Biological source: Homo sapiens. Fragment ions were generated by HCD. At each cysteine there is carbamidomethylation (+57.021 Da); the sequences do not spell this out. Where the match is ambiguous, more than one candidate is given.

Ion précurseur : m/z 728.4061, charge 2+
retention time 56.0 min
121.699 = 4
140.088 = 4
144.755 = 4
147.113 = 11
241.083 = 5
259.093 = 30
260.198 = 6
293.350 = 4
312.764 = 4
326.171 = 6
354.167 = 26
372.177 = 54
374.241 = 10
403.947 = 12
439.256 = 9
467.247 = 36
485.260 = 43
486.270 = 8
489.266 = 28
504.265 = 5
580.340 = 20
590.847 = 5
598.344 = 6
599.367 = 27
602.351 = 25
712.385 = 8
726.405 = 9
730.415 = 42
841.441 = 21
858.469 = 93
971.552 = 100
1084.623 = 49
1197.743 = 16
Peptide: EELLLQQIDNIK [0.99]
Modifications: none
Chemical formula: C64H110N16O22
Precursor mass error: -0.3 ppm
Matched intensity: 89%
Backbone bonds with an ion: 10 of 11
Protein match: Rabenosyn-5 (RBSN, Q9H1K0)
What each peak is:
- y1, 147.113
- y2, 260.198
- y3, 374.241
- y4, 489.266
- y5, 602.351
- y6, 730.415
- y7, 858.469
- y8, 971.552
- y9, 1084.623
- y10²⁺, 599.367
- b2, 259.093
- b3, 372.177
- b4, 485.260
- b5, 598.344
- b6, 726.405
- y7-NH3, 841.441
- y10-NH3²⁺, 590.847
- b2-H2O, 241.083
- b3-H2O, 354.167
- b4-H2O, 467.247
- b5-H2O, 580.340